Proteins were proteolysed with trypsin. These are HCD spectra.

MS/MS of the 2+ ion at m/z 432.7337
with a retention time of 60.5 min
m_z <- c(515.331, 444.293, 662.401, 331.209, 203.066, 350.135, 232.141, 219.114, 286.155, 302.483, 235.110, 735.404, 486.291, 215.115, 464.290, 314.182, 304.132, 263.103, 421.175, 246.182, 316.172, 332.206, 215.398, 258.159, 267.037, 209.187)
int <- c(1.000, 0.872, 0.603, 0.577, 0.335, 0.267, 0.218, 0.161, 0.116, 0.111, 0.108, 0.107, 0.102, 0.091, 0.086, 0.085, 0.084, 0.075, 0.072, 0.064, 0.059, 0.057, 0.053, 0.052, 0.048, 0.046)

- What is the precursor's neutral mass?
  863.453 Da, i.e. (m/z − 1.00728) × 2.

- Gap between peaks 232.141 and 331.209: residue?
  Gap of 99.068 observed, consistent with residue mass 99.068 for valine (V).

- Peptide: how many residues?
  Its length is 8 residues.

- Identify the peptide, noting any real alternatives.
  SDFAIVGR
Confidence: near certain, 99%

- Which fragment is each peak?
  515.33 [y5], 444.29 [y4], 662.40 [y6], 331.21 [y3], 203.07 [b2], 350.14 [b3], 232.14 [y2], 219.11 [int FA], 235.11 [int DF-CO], 215.12 [y2-NH3], 314.18 [y3-NH3], 263.10 [int DF], 421.18 [b4]

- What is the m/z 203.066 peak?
  It is b2 at m/z 203.066: the first 2 residues (SD), charge 1+.

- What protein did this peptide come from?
  WAP, Kazal, immunoglobulin, Kunitz and NTR domain-containing protein 1 (WFIKKN1, Q96NZ8), residues 433 to 440.